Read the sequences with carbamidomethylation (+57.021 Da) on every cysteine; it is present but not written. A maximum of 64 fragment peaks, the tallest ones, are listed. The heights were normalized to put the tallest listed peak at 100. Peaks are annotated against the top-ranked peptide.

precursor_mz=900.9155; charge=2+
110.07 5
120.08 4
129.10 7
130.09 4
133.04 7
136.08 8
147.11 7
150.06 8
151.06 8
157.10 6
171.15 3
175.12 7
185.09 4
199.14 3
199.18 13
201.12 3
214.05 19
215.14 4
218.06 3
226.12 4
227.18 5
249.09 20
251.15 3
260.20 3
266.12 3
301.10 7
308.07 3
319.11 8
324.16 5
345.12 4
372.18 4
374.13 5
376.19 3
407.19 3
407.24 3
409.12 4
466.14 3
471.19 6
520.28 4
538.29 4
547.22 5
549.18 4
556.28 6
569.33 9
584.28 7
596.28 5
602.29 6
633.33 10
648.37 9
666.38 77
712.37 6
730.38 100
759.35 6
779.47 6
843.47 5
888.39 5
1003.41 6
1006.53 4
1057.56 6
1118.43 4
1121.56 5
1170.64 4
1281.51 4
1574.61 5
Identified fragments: y1-H2O+ (129.10) | y1-NH3+ (130.09) | C(cam) immonium (133.04) | Y immonium (136.08) | y1+ (147.11) | b2-CH4SO+ (185.09) | b2+ (249.09) | y2+ (260.20) | int CGT-H2O (301.10) | int CGT (319.11) | int PPE (324.16) | b3-CH4SO+ (345.12) | y3+ (407.24) | b3+ (409.12) | b4+ (466.14) | int PPEM(ox) (471.19) | b5-H2O+ (549.18) | y5-CH4SO+ (569.33) | int PPEM(ox)I (584.28) | y5+ (633.33) | y6-CH4SO+ (666.38) | y6-H2O+ (712.37) | y6+ (730.38) | y7-CH4SO+ (779.47) | y7+ (843.47) | y8+ (1006.53) | y9-CH4SO+ (1057.56) | y9+ (1121.56) | y10-CH4SO+ (1170.64)
Ranked matches: {"TM(ox)CGTLDYLPPEM(ox)IK": "near certain"}
Modifications: oxidation on M2 and oxidation on M13 | Molecular formula: C77H125N17O26S3 | Explained intensity: 64% | Bonds covered: 11 of 14

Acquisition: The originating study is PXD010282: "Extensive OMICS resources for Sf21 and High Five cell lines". The study covers Spodoptera frugiperda and Trichoplusia ni. Sample conditions: strain: Sf21; material: cells; extract: tryptic peptides, high pH reversed-phase prefractionated; method: MaxQuant Andromeda peak list, HCD FTMS. The protease here was trypsin. Fragments with a clear isotope pattern were recalculated as singly charged ions.